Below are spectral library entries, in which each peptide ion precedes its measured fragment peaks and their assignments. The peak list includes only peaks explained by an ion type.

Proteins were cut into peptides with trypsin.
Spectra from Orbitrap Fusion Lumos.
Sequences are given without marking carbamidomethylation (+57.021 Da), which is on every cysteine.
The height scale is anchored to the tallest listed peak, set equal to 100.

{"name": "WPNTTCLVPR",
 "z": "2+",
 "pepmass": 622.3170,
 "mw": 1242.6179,
 "mz": [159.092,175.119,212.103,216.098,255.145,272.172,284.140,313.152,371.240,484.324,520.768,613.799,644.354,745.405,828.435,846.451,942.482,943.469,960.493,1039.537,1040.518,1057.544],
 "relInt": [23,8,7,3,7,25,3,3,11,10,4,2,21,30,3,42,5,9,57,12,11,100],
 "assignment": ["immonium W","y1","internal-PN","internal-NT","y2-NH3","y2","b2","internal-PNT","y3","y4","y9-NH3 2+","precursor-NH3 2+","y5","y6","y7-H2O","y7","y8-H2O","y8-NH3","y8","y9-H2O","y9-NH3","y9"]}
Confidence: 99%

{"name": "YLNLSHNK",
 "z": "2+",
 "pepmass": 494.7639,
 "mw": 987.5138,
 "mz": [110.071,129.102,130.086,136.075,147.112,249.159,261.156,277.155,315.167,391.195,398.216,485.247,598.330,695.348,712.371,825.459],
 "relInt": [19,57,18,100,40,61,16,15,29,8,12,31,12,15,70,14],
 "assignment": ["immonium H","y1-H2O","y1-NH3","immonium Y","y1","a2","y2","b2","internal-NLS","b3","y3","y4","y5","y6-NH3","y6","y7"]}
Confidence: 99%

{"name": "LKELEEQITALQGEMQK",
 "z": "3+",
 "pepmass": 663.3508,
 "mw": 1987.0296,
 "mz": [242.186,257.161,258.108,258.147,260.105,275.172,371.227,406.212,535.259,592.275,613.352,702.324,703.310,720.333,742.394,833.412,853.428,870.450,904.447,983.534,1005.496,1155.616],
 "relInt": [10,10,13,21,10,13,10,30,10,100,10,16,58,58,20,67,10,59,67,18,70,16],
 "assignment": ["b2","y2-H2O","internal-EQ","y2-NH3","internal-MQ","y2","b3","y3","y4","y5","b5","y6-H2O","y6-NH3","y6","b6","y7","b7-NH3","b7","y8","b8","y9","b10"]}
Confidence: 99%

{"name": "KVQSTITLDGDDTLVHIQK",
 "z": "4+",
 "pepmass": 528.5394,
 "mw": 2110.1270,
 "mz": [173.056,187.144,201.124,215.139,229.119,237.135,251.150,257.161,258.145,275.172,288.083,317.146,330.166,350.219,356.230,379.211,388.256,403.110,425.252,478.278,508.289,525.316,544.310,624.384,629.398,639.383,657.391,737.468,740.432,758.441,838.515,935.528,953.543,1068.564,1125.590,1222.606,1240.627,1335.683,1353.703,1454.744],
 "relInt": [8,47,8,14,7,5,7,8,14,15,13,5,8,12,8,5,20,9,6,6,17,58,55,47,8,14,46,33,50,48,34,8,38,21,66,18,100,7,18,12],
 "assignment": ["internal-DG","internal-TI-CO","internal-LD-CO","internal-TI","internal-LD","internal-VH","internal-HI","y2-H2O","y2-NH3","y2","internal-DGD","internal-QST","internal-TLD","internal-LVH","b3","internal-HIQ","y3","internal-DGDD","b4-H2O","internal-VHIQ","y4-NH3","y4","b5","y5","a6","b6-H2O","b6","y6","b7-H2O","b7","y7","y8-H2O","y8","y9","y10","y11-H2O","y11","y12-H2O","y12","y13"]}
Confidence: 99%

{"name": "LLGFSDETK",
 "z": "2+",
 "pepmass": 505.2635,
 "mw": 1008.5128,
 "mz": [120.081,129.102,130.086,147.113,199.181,227.175,248.160,359.192,377.202,496.746,579.263,726.335,783.351],
 "relInt": [30,22,13,26,49,10,12,7,5,21,19,14,100],
 "assignment": ["immonium F","y1-H2O","y1-NH3","y1","a2","b2","y2","y3-H2O","y3","precursor-NH3 2+","y5","y6","y7"]}
Confidence: 99%

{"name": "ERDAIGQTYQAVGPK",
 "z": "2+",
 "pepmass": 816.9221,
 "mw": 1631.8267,
 "mz": [147.113,226.155,244.165,301.187,400.255,401.178,471.291,585.296,770.375,871.422,1034.488,1048.542,1162.546,1205.583,1233.574,1304.653,1315.615,1332.661,1361.677,1389.668],
 "relInt": [36,16,37,80,23,13,12,13,18,26,24,14,19,46,37,100,48,19,37,49],
 "assignment": ["y1","y2-H2O","y2","y3","y4","b3","y5","b5","b7","b8","b9","y10","b10","a11","b11","a12","b12-NH3","b12","a13","b13"]}
Confidence: 95%